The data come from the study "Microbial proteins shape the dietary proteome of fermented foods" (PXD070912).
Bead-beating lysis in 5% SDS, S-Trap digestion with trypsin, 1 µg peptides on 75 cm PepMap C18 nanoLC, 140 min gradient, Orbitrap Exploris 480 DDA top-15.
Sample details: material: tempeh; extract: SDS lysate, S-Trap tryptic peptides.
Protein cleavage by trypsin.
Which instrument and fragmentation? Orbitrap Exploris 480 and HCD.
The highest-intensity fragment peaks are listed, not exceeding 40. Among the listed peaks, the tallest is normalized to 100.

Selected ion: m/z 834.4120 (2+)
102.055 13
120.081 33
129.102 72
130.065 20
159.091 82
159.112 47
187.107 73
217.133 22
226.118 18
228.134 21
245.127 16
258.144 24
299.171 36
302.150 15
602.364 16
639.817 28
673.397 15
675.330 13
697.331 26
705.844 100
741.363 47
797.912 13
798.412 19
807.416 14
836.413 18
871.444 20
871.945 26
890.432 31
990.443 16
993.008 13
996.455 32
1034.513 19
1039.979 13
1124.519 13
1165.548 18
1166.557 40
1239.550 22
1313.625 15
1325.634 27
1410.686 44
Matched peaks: Imm-F 120.08, a2 159.11, b2 187.11, PF-CO internal 217.13, y2-H2O 228.13, PF internal 245.13, b3 258.14, PFG internal 302.15, y12-NH3++ 697.33, y12++ 705.84, y13++ 741.36, y8 996.46, y10 1166.56, y11 1313.63, y12 1410.69
Call: SVAPFGLC[Carbamidomethyl]FNSNKIN (90%)
Modified residues: carbamidomethylation on C8
Calculated mass: 1666.8137 Da
Explained intensity: 48%
Bond coverage: 5 of 14
Precursor neutral mass: 1666.809 Da
Termini: one end was not made by the enzyme
Order not shown by the fragments: S1-V2, G6-L7, C8-N15